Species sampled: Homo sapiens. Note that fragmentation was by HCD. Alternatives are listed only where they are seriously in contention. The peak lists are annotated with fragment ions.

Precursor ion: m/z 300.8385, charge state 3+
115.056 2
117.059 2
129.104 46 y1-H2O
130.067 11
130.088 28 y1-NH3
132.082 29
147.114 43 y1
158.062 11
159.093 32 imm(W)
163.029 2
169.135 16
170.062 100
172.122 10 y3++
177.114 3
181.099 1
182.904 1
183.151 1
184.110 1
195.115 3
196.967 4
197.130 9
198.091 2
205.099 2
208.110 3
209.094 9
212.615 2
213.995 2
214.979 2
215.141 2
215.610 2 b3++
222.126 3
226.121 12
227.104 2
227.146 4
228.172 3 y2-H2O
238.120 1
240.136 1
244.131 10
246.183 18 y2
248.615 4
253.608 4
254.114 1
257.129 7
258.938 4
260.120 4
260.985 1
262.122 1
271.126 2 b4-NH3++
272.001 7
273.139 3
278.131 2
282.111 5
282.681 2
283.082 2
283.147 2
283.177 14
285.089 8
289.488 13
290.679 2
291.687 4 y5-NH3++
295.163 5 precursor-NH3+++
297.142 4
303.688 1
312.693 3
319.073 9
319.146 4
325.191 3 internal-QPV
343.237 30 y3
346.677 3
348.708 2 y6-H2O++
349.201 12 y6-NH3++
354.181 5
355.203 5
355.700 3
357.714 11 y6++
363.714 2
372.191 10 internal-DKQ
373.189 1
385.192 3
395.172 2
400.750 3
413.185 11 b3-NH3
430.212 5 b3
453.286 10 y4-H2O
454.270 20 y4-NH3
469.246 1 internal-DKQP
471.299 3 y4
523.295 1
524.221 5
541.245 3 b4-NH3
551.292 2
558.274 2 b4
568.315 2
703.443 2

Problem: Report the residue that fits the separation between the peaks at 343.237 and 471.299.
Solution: The match is glutamine (Q): gap 128.062, residue mass 128.059.

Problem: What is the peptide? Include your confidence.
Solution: WDKQPVK
Confidence: 0.98

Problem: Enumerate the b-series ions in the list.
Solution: b3 and b4.